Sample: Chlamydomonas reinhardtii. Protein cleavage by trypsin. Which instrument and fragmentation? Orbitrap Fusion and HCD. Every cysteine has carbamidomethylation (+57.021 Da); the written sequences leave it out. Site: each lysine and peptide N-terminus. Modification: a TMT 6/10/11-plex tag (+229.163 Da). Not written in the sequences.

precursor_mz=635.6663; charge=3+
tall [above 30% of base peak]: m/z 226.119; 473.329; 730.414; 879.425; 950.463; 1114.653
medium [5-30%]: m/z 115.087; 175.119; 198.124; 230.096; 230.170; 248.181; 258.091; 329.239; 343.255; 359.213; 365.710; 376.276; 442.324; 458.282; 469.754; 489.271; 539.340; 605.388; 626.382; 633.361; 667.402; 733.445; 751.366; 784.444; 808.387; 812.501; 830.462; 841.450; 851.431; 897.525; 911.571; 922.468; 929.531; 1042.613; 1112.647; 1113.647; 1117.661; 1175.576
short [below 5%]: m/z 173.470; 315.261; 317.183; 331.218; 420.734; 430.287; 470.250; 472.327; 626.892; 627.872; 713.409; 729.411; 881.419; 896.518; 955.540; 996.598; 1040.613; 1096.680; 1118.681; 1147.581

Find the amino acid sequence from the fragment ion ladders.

Charge 3+ and m/z 635.6663 put the neutral mass of the precursor at 1903.977 Da.

y-ion ladder, read starting at the C-terminus, from H2O plus a proton (19.018):
y1 376.276: +357.258 = K(+229.16)
y2 473.329: +97.053 = P
y3 633.361: +160.032 = C(+57.02)
y4 730.414: +97.053 = P
Difference between MH+ and the last y ion: 1174.57 = a stretch that the mass alone does not identify

The b series is read from the N-terminus and starts from a proton (1.007):
b1 329.239: +328.232 = V with the terminal +229.16
b2 489.271: +160.032 = C(+57.02)
b4 751.366: +262.095 = a gap (could be D + F, or M + M, in either order)
b5 808.387: +57.021 = G
b6 879.425: +71.038 = A
b7 950.463: +71.038 = A
b9 1175.576: +225.113 = a gap (could be P + Q, in either order)

The steps fix VC<gap 262.095>GAA<gap 225.113>PCPK, where a mass stands for residues that they leave open.

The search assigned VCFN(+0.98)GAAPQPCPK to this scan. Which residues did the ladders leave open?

FN(+0.98) accounts for the 262.095 gap (calc. 262.095).
PQ accounts for the 225.113 gap (calc. 225.111).
The peptide's calculated mass is 1903.969 Da.

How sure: 0.98
Peak labels:
- 473.33: y2
- 730.41: y4
- 950.46: b7
- 879.43: b6
- 226.12: internal-PQ
- 751.37: b4
- 230.17: intact tag
- 808.39: b5
- 376.28: y1
- 365.71: y4(2+)
- 258.09: internal-PC
- 922.47: a7
- 230.10: internal-PC-CO
- 851.43: a6
- 633.36: y3
- 1175.58: b9
- 489.27: b2
- 198.12: internal-PQ-CO
- 841.45: y5-NH3
- 329.24: b1
- 469.75: y6-NH3(2+)
- 317.18: y3(2+)
- 1147.58: a9